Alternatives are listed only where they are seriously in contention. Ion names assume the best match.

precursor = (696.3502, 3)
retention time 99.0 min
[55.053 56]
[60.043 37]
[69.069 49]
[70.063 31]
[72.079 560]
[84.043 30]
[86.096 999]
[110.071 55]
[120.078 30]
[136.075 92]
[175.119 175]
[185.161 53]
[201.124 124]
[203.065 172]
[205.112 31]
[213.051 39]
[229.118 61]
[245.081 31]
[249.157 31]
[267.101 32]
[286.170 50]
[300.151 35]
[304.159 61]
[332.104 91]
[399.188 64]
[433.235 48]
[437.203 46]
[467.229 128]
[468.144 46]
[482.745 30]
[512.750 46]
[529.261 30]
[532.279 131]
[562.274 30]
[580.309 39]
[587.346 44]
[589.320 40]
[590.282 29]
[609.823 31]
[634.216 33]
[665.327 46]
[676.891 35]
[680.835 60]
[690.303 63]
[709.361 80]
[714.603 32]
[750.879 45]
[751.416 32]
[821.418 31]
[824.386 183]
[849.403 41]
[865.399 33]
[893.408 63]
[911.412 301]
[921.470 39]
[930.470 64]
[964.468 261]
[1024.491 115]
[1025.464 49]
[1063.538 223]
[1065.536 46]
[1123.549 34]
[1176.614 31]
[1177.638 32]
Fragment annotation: 72.08 imm(V); 86.10 imm(L/I); 110.07 imm(H); 136.08 imm(Y); 175.12 y1+; 201.12 a2+; 203.07 int. SD; 229.12 b2+; 300.15 b3+; 304.16 y2+; 467.23 y3+; 482.75 b9++; 512.75 y8++; 532.28 b10++; 580.31 y4+; 665.33 b6+; 680.84 b13-H2O++; 709.36 y5+; 824.39 y6+; 893.41 y7-H2O+; 911.41 y7+; 964.47 b9+; 1024.49 y8+; 1063.54 b10+; 1123.55 y9+; 1176.61 b11+
Proposed peptides: {"DLAVEHDIAVISDEIYER": "very high, 99%"}
Monoisotopic mass: 2086.0219 Da
Precursor error: +3.3 ppm
Intensity explained: 72%
From protein: Aminotransferase (avtA, I3R379)
Taxon: Haloferax mediterranei
Observed mass: 2086.029 Da
Residues the ladder does not order: D1-L2, V4-H6, D7-A9

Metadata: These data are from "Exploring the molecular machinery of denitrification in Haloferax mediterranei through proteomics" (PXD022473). Sample organism: Haloferax mediterranei ATCC 33500. Sample details: strain: R-4 (ATCC 33500); material: membrane fraction (detergent micelles); genotype: wild type; treatment: anaerobic with 50 mM nitrate (denitrifying); time: 6 days anaerobic incubation; medium: 20% salt water with 0.5% yeast extract; extract: Triton X-100 solubilised membrane proteins; method: reversed-phase peptide LC, positive ESI QTOF, Auto MS/MS. Digested with trypsin. Fragment ions were generated by CID.